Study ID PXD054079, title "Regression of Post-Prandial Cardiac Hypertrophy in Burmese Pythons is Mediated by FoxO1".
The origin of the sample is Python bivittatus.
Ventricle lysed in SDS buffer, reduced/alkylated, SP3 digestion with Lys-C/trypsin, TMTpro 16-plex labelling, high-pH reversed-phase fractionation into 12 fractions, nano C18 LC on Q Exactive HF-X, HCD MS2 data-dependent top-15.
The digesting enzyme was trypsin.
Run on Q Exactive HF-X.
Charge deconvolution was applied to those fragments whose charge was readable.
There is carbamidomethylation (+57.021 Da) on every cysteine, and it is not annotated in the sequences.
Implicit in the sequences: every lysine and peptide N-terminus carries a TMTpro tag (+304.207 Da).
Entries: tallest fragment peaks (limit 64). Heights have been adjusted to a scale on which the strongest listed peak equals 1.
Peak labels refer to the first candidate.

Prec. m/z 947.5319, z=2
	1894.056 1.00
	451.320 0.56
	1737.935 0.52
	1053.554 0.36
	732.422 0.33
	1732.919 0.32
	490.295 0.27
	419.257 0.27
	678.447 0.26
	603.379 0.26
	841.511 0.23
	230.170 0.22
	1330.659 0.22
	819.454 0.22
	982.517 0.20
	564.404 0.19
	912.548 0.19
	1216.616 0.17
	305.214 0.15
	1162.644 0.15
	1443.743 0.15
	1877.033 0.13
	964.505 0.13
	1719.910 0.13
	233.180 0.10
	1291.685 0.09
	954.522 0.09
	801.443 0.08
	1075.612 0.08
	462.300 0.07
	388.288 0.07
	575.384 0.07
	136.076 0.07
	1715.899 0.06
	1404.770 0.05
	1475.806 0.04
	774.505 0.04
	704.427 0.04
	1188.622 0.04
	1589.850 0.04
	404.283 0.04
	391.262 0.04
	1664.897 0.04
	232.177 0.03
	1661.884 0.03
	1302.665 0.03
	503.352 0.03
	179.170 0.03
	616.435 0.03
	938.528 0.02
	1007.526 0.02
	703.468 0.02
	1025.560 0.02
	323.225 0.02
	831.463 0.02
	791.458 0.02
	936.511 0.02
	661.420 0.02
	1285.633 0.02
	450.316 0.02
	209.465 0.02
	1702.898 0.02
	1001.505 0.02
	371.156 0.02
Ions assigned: 1894.056 precursor, 451.320 y1, 1053.554 b7, 732.422 b4, 490.295 b2, 419.257 b1, 678.447 y3, 603.379 b3, 841.511 y4, 1330.659 b9, 819.454 b5, 982.517 b6, 564.404 y2, 912.548 y5, 1216.616 b8, 305.214 tag ion, 1162.644 y7, 1443.743 b10, 964.505 b6-H2O, 1291.685 y8, 954.522 a6, 801.443 b5-H2O, 1075.612 y6, 462.300 a2, 575.384 a3, 136.076 Imm-Y, 1404.770 y9, 1475.806 y10, 704.427 a4, 1188.622 a8, 391.262 a1, 1302.665 a9, 938.528 precursor-H2O(2+), 1025.560 a7, 791.458 a5, 661.420 y3-NH3
Call: NALESYAYNIK
Match probability: 0.99
Not ruled out: none found
Modifications: only the fixed ones
Monoisotopic mass: 1893.0493 Da
Share of listed intensity explained: 75%
Backbone bonds with an ion: 10 of 10
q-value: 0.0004
Neutral mass: 1893.049 Da
Residues whose order the peaks leave open: none